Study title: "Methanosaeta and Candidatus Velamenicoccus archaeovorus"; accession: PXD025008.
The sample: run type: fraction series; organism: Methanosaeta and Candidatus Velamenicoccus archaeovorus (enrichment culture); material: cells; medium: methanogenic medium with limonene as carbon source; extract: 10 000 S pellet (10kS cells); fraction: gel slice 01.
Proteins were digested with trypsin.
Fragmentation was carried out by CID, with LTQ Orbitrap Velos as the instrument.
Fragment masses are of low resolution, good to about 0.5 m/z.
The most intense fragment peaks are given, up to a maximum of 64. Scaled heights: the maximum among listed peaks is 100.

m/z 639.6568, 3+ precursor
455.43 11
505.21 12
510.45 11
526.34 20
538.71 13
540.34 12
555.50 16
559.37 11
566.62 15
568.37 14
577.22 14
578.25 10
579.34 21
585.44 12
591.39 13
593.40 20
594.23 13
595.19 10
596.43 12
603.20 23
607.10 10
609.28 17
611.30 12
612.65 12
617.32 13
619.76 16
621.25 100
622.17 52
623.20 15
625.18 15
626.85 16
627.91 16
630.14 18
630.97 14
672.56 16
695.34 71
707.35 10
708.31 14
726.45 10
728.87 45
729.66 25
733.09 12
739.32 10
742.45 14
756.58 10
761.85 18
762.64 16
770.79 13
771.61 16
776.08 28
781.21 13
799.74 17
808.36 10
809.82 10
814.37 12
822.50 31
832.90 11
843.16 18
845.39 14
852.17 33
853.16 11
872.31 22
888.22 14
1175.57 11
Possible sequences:
#1 AAMDIEGMGEAVVQQLVR (90%)
PTMs: none | Elemental formula: C80H137N23O27S2 | Theoretical neutral mass: 1915.9496 Da | Measured neutral mass: 1915.949 Da
Peak labels: b11(2+) 538.71 | y13(2+) 708.31 | y6 742.45 | y15(2+) or b16(2+) 822.50 | y16(2+) 888.22 | b12 1175.57